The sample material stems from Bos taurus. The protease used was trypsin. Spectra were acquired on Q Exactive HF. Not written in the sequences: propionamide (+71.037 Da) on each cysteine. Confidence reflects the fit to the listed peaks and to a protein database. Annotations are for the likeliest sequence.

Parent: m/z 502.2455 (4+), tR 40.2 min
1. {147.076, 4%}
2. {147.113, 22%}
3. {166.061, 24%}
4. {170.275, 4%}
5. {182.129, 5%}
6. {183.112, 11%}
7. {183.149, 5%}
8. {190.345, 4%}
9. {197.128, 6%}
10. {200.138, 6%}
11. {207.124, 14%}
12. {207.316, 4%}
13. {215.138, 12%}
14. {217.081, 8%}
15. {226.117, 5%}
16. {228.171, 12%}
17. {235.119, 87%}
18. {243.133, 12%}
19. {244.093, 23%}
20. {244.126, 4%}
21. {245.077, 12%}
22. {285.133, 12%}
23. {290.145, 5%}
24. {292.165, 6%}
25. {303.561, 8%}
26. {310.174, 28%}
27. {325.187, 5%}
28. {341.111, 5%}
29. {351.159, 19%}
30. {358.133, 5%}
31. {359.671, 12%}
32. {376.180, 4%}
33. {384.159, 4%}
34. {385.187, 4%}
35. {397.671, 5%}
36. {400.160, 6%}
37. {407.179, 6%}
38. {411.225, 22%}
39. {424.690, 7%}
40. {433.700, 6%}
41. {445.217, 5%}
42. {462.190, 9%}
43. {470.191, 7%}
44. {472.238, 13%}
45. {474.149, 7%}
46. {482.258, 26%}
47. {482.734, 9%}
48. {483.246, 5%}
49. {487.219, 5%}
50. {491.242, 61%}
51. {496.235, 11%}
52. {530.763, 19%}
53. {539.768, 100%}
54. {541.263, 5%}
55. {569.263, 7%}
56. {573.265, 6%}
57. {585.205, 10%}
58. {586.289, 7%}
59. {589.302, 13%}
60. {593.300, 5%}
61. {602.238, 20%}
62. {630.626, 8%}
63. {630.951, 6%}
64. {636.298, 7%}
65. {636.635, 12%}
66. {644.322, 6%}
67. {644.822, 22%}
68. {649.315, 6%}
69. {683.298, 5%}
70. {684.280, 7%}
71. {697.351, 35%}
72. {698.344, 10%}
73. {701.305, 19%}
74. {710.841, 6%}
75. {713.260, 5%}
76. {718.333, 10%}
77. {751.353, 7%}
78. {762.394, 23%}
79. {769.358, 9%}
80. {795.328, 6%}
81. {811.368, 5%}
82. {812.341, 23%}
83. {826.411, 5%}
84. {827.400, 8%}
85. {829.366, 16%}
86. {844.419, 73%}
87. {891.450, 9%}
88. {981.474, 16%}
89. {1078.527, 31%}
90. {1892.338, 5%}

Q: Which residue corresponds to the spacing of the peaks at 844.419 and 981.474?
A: A residue mass of 137.059, that of histidine (H), matches the observed gap of 137.055.

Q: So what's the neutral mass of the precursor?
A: 2004.953 Da; that is (m/z − 1.00728) times 4.

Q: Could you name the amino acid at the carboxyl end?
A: Lysine, K.

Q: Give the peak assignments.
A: 147.113 (y1 +K) | 310.174 (y2 +Y) | 411.225 (y3 +T) | 482.258 (y4 +A) | 697.351 (y6 +SQ) | 844.419 (y7 +F) | 981.474 (y8 +H) | 491.242 (y8^2) | 1078.527 (y9 +P) | 539.768 (y9^2) | 589.302 (y10^2 +V) | 710.841 (y12^2 +DQ) | 636.298 (y16^3) | 228.171 (b2 +VK) | 472.238 (b4 +DE) | 586.289 (b5 +N) | 701.305 (b6 +D) | 351.159 (b6^2) | 829.366 (b7 +Q) | 292.165 (y2-H2O) | 147.076 (y2-NH3^2) | 593.300 (y5-NH3) | 826.411 (y7-H2O) | 827.400 (y7-NH3) | 482.734 (y8-NH3^2) | 530.763 (y9-H2O^2) | 644.322 (y11-H2O^2) | 644.822 (y11-NH3^2) | 325.187 (b3-H2O) | 569.263 (b5-NH3) | 285.133 (b5-NH3^2) | 683.298 (b6-H2O) | 684.280 (b6-NH3) | 811.368 (b7-H2O) | 812.341 (b7-NH3) | 573.265 (b10-NH3^2) | 197.128 (int VP) | 207.124 (int PH-CO) | 217.081 (int DE-CO) | 235.119 (int PH) | 244.093 (int EN) | 245.077 (int DE) | 358.133 (int NDQ) | 636.635 (y16^3 13C)

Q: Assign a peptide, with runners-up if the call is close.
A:
* VKDENDQVPHFSQATYK: 99%